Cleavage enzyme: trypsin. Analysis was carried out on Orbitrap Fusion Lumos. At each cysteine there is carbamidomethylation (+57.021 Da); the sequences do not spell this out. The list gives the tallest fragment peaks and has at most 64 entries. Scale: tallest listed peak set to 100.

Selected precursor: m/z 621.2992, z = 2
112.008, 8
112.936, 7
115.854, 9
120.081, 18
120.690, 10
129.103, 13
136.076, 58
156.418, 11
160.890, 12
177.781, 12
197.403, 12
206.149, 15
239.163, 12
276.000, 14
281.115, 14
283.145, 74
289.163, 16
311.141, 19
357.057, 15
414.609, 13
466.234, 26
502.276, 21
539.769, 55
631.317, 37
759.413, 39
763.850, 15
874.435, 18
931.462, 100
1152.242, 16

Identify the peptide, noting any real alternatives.
YFGDKENVNR, 0.99

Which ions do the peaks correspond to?
931.46 y8+ | 283.15 a2+ | 136.08 Imm-Y | 539.77 y9++ | 759.41 y6+ | 631.32 y5+ | 466.23 y8++ | 502.28 y4+ | 311.14 b2+ | 874.44 y7+ | 120.08 Imm-F | 289.16 y2+

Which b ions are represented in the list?
b2.

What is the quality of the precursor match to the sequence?
Theory gives m/z 621.2991; the error is then +0.2 ppm.

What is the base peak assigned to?
It is y8+ at m/z 931.462: the last 8 residues (GDKENVNR), charge 1+.

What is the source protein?
Eukaryotic translation initiation factor 3 subunit A (PBANKA_1428700, A0A509AUK4), residues 539 to 548.